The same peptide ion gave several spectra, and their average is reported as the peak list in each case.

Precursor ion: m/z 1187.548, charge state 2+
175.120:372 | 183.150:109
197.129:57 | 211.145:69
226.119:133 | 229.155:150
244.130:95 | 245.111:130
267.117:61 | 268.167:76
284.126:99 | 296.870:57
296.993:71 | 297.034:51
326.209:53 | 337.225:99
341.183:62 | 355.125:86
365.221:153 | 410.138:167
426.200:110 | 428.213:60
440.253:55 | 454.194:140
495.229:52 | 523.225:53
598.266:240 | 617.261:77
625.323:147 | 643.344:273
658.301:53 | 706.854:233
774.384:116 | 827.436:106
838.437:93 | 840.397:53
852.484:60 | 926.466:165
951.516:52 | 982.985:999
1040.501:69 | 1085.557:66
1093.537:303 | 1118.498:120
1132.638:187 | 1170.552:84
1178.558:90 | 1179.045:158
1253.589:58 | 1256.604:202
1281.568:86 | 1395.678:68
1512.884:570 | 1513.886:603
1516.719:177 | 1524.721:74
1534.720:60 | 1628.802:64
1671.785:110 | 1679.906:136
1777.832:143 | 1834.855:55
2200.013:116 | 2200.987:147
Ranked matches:
* YMDLYFERYPGVLEYMER (confidence 99%)
Modified residues: none | Elemental formula: C110H156N24O31S2 | Theoretical neutral mass: 2373.0810 Da | Explained intensity: 45% | Backbone bonds with an ion: 9 of 17 | Protein: DNA polymerase I (polA, P00582) | Organism: Escherichia coli
Fragment annotation:
175.120:372 = y1 | 183.150:109 = none
197.129:57 = none | 211.145:69 = none
226.119:133 = none | 229.155:150 = none
244.130:95 = none | 245.111:130 = none
267.117:61 = a2 | 268.167:76 = none
284.126:99 = none | 296.870:57 = none
296.993:71 = none | 297.034:51 = none
326.209:53 = none | 337.225:99 = none
341.183:62 = none | 355.125:86 = none
365.221:153 = none | 410.138:167 = b3
426.200:110 = none | 428.213:60 = none
440.253:55 = none | 454.194:140 = none
495.229:52 = a4 | 523.225:53 = b4
598.266:240 = y4 | 617.261:77 = none
625.323:147 = none | 643.344:273 = none
658.301:53 = none | 706.854:233 = y11 2+
774.384:116 = none | 827.436:106 = none
838.437:93 = none | 840.397:53 = y6
852.484:60 = none | 926.466:165 = none
951.516:52 = none | 982.985:999 = y15 2+
1040.501:69 = y16 2+ | 1085.557:66 = none
1093.537:303 = y9 | 1118.498:120 = b8
1132.638:187 = none | 1170.552:84 = none
1178.558:90 = p-H2O 2+ | 1179.045:158 = p-NH3 2+
1253.589:58 = none | 1256.604:202 = y10
1281.568:86 = b9 | 1395.678:68 = y11-NH3
1512.884:570 = none | 1513.886:603 = none
1516.719:177 = b12-H2O | 1524.721:74 = y12-NH3
1534.720:60 = b12 | 1628.802:64 = none
1671.785:110 = y13-NH3 | 1679.906:136 = none
1777.832:143 = none | 1834.855:55 = y14-NH3
2200.013:116 = b17 | 2200.987:147 = b17 13C

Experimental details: Taxon: Escherichia coli. Tandem mass spectra were obtained by HCD.